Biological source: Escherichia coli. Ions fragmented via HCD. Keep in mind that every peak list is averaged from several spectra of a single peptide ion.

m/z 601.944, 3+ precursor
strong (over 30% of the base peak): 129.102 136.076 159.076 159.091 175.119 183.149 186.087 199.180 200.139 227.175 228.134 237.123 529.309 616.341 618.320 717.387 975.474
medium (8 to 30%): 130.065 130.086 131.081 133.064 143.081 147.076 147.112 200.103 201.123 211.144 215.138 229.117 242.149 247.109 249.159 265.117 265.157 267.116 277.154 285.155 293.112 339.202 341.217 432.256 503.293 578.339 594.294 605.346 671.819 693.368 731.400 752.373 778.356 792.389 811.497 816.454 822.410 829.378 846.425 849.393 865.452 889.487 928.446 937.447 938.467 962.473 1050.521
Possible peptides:
- SSWTYELDEN(+0.98)GFAKR [99%]
PTMs: deamidation on N10; Formula: C80H114N20O28; Intensity explained: 20%; Taxon: Escherichia coli; Residues the ladder does not order: S1-T4, Y5-E6, L7-D8, G11-K14
Fragment ions: 136.08 = imm. Y | 147.08 = a(2) | 159.09 = imm. W | 175.12 = y(1) | 578.34 = y(5) | 671.82 = y(11)^2 | 693.37 = y(6) | 822.41 = y(7) | 1050.52 = y(9)